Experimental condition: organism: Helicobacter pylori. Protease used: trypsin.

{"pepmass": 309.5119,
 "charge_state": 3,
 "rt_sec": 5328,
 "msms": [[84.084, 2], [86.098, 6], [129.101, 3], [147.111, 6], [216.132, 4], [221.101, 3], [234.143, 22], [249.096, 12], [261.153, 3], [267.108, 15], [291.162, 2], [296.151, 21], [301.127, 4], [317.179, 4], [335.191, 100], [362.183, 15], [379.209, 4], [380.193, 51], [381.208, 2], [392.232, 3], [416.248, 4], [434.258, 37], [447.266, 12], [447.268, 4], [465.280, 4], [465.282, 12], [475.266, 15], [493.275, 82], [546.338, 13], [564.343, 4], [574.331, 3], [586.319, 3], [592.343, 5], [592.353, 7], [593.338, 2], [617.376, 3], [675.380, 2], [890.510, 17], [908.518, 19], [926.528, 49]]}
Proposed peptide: EHIIVTSK
Certainty: 0.99
Mods: none
Formula: C41H71N11O13
Share of listed intensity explained: 76%
Bonds covered: 6 of 7
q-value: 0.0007
Precursor neutral mass: 925.514 Da
What each peak is: y1-H2O 129.101, y1 147.111, y2-H2O 216.132, y2 234.143, b2-H2O 249.096, b2 267.108, y3-H2O 317.179, y3 335.191, b3-H2O 362.183, b3 380.193, y4-H2O 416.248, y4 434.258, a4 465.280, b4-H2O 475.266, b4 493.275, a5 564.343, b5-H2O 574.331, b5 592.343, b6-H2O 675.380, precursor 926.528